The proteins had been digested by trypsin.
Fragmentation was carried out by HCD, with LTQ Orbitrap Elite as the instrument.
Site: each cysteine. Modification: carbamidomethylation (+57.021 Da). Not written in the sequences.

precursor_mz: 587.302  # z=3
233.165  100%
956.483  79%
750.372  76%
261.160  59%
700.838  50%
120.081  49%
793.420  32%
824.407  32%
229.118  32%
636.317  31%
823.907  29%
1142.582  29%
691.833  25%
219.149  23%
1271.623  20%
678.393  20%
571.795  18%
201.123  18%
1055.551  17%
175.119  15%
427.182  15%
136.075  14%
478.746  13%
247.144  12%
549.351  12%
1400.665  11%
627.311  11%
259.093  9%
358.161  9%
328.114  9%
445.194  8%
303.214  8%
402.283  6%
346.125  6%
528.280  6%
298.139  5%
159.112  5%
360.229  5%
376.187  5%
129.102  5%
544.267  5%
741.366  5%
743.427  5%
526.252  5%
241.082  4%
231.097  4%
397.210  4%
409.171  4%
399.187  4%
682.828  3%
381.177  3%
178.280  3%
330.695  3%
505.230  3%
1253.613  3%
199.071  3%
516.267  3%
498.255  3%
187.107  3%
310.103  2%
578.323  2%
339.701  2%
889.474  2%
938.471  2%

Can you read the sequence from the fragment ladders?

Neutral mass 1758.884 Da (precursor m/z 587.302, 3+).

From the C-terminus, the y series, with water plus one proton (19.018) as its origin:
y1 175.119: +156.101 = R
y2 303.214: +128.095 = K
y3 402.283: +99.069 = V
y4 549.351: +147.068 = F
y5 678.393: +129.042 = E
y6 793.420: +115.027 = D
y7 956.483: +163.063 = Y
y8 1055.551: +99.068 = V
y9 1142.582: +87.031 = S
y10 1271.623: +129.041 = E
y11 1400.665: +129.042 = E
Subtract the last y ion from the whole peptide (MH+): 359.23 = an unread stretch

b ions, from the N-terminus, starting at a proton (1.007):
b2 261.160: +260.153 = perhaps F + L/I (order unknown)
b3 360.229: +99.069 = V

Together the steps give <260.153>VEESVYDEFVKR, with each open stretch written as its mass.

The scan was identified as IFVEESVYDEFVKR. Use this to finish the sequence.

IF weighs 260.152, for the gap of 260.153.
The peptide's calculated mass is 1758.883 Da.

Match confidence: secure
Peak assignments: 175.119 [y1]; 303.214 [y2]; 402.283 [y3]; 549.351 [y4]; 678.393 [y5]; 339.701 [y5(2+)]; 793.420 [y6]; 397.210 [y6(2+)]; 956.483 [y7]; 478.746 [y7(2+)]; 1055.551 [y8]; 528.280 [y8(2+)]; 1142.582 [y9]; 571.795 [y9(2+)]; 1271.623 [y10]; 636.317 [y10(2+)]; 1400.665 [y11]; 700.838 [y11(2+)]; 750.372 [y12(2+)]; 823.907 [y13(2+)]; 261.160 [b2]; 360.229 [b3]; 330.695 [y5-H2O(2+)]; 938.471 [y7-H2O]; 1253.613 [y10-H2O]; 627.311 [y10-H2O(2+)]; 691.833 [y11-H2O(2+)]; 741.366 [y12-H2O(2+)]; 233.165 [a2]; 159.112 [int. SV-CO]; 187.107 [int. SV]; 201.123 [int. VE-CO]; 219.149 [int. FV-CO]; 229.118 [int. VE]; 231.097 [int. EE-CO]; 241.082 [int. EE-H2O]; 247.144 [int. FV]; 259.093 [int. EE]; 328.114 [int. EES-H2O]; 346.125 [int. EES]; 358.161 [int. VEE]; 376.187 [int. FVE]; 445.194 [int. VEES]; 505.230 [int. FVEE]; 120.081 [Imm-F]; 136.075 [Imm-Y]; 824.407 [y13(2+)+i]